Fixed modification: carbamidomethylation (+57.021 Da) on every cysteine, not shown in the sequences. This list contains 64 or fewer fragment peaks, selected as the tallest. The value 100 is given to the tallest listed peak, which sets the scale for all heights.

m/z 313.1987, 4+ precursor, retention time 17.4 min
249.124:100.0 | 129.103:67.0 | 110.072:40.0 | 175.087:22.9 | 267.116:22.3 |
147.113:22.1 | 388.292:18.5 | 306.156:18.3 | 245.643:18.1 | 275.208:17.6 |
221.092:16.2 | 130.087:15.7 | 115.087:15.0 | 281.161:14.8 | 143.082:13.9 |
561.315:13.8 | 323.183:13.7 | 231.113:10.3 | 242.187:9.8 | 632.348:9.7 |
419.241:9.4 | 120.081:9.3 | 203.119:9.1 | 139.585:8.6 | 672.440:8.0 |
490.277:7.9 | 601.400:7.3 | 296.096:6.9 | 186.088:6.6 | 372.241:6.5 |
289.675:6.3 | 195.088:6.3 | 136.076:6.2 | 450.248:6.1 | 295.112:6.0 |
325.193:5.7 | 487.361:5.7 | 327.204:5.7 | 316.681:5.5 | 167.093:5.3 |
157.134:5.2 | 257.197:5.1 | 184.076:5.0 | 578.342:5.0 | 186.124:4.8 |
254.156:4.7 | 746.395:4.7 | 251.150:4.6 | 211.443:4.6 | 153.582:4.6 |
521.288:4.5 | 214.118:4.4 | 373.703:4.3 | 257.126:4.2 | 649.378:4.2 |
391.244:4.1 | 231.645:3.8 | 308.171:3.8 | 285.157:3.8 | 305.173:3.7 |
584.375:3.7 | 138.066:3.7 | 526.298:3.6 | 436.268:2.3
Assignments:
147.113	y1+
275.208	y2+
388.292	y3+
487.361	y4+
601.400	y5+
672.440	y6+
372.241	y7++
186.124	b2+
323.183	b3+
436.268	b4+
254.156	b5++
578.342	b6+
289.675	b6++
649.378	b7+
325.193	b7++
129.103	y1-H2O+
130.087	y1-NH3+
257.197	y2-H2O+
584.375	y5-NH3+
305.173	b3-H2O+
306.156	b3-NH3+
153.582	b3-NH3++
419.241	b4-NH3+
490.277	b5-NH3+
245.643	b5-NH3++
561.315	b6-NH3+
281.161	b6-NH3++
632.348	b7-NH3+
316.681	b7-NH3++
746.395	b8-NH3+
373.703	b8-NH3++
115.087	internal-AA-CO
143.082	internal-AA
167.093	internal-GH-CO
186.088	internal-AN
195.088	internal-GH
214.118	internal-NV
242.187	internal-LK
251.150	internal-HL
257.126	internal-AAN
285.157	internal-ANV
308.171	internal-GHL
327.204	internal-NVL
110.072	immonium H
Possible identities:
- KGHLAAANVLKK, probability 0.99
PTMs: none
Molecular formula: C56H100N18O14
Bond coverage: 10 of 11
Taxon: Clostridioides difficile
Neutral mass: 1248.766 Da
Order taken from the database: K1-G2

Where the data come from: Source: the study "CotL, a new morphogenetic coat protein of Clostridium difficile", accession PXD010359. Source organism: Clostridioides difficile 630. Spore protein pellets in 8 M urea/100 mM NH4HCO3, sonicated, reduced (TCEP), alkylated (iodoacetamide), digested with Lys-C then trypsin, C18 desalted; nLC-1000 coupled to Q Exactive HF, DDA. Recorded for this sample: strain: 630; material: spores; extract: total spore proteins, urea 8 M. Enzymatic digestion was performed using trypsin. Fragmentation was carried out by HCD, with Q Exactive HF as the instrument.